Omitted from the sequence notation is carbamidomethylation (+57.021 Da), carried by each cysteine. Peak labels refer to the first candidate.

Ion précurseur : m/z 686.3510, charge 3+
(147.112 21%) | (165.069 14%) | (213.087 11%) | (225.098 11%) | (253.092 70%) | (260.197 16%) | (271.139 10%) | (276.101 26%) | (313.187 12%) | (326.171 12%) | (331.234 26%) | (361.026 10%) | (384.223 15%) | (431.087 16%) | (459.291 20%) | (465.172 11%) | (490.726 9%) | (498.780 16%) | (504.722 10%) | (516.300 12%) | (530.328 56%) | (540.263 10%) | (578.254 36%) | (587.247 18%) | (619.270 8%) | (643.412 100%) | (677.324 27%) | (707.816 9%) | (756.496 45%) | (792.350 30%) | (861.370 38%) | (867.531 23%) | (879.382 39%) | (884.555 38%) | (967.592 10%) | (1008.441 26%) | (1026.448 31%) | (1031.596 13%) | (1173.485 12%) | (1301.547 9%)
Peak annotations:
mz,ion
643.412,y6
253.092,b2
530.328,y5
756.496,y7
879.382,b8
861.370,b8-H2O
884.555,y8
578.254,b5
1026.448,b9
792.350,b7
677.324,b6
1008.441,b9-H2O
276.101,int M(+15.99)Q
331.234,y3
867.531,y8-NH3
147.112,y1
459.291,y4
587.247,b10++
260.197,y2
384.223,int LAQA
1031.596,y9
313.187,int LAQ
326.171,int PDI
516.300,y9++
1173.485,b10
213.087,int PD
465.172,b4
225.098,a2
504.722,b9-H2O++
271.139,int AQA
540.263,int PDIVD
967.592,y9-CH4SO
1301.547,b11
707.816,b12++
Putative IDs:
1) DHPDIVDSFM(+15.99)QLLAQALK [0.99]
Formula: C91H145N23O29S; Calculated monoisotopic mass: 2056.0299 Da; Mass error: +0.6 ppm; Backbone bonds with an ion: 15 of 17; Observed mass: 2056.031 Da; Order not shown by the fragments: D1-H2, P3-D4

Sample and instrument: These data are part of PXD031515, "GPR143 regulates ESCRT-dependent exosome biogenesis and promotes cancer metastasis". Source organism: Homo sapiens. The mass spectrometer was Q Exactive.